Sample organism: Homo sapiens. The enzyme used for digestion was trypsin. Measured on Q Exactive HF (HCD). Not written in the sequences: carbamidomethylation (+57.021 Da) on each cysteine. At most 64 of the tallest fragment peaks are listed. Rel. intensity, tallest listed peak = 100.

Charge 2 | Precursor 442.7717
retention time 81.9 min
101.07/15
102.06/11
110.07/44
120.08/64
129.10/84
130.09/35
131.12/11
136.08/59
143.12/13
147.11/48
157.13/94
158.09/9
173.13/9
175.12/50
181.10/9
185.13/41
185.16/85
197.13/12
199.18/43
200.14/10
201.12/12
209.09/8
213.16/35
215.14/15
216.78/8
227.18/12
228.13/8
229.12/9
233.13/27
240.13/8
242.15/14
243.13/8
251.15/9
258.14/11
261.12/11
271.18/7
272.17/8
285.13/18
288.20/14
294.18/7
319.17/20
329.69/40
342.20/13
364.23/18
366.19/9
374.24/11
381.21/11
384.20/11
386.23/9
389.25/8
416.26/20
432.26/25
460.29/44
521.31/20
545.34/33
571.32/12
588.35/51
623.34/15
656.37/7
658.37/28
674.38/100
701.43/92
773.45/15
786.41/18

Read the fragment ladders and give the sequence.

In neutral form, the 2+ precursor at m/z 442.7717 has a mass of 883.529 Da.

y-ion ladder, read starting at the C-terminus, from H2O plus a proton (19.018):
y1 147.11: +128.09 = K
y3 374.24: +227.13 = perhaps A + R, or L/I + N, or Q + V (order unknown)
y4 521.31: +147.07 = F
y5 658.37: +137.06 = H
The gap from the last y ion to the whole peptide (MH+) is 226.17, which corresponds to a mass that would fit L/I + L/I

b ions in order from the N-terminus, measured from a proton (1.007):
b2 227.18: +226.17 = a mass that would fit L/I + L/I
b3 364.23: +137.05 = H

What the steps support is <gap 226.17>HF<gap 227.13>K; they leave the rest open.

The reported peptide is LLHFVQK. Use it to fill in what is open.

226.17: LL, 226.168 by calculation
227.13: VQ, 227.127 by calculation
Its calculated mass is 883.528 Da, and the precursor gives 883.529.

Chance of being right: 95%
Peak annotations: 101.07 is Imm-Q, 110.07 is Imm-H, 120.08 is Imm-F, 129.10 is y1-H2O, 130.09 is y1-NH3, 147.11 is y1, 199.18 is a2, 227.18 is b2, 258.14 is y2-NH3, 329.69 is y5++, 364.23 is b3, 374.24 is y3, 384.20 is internal HFV, 386.23 is y6++, 521.31 is y4, 658.37 is y5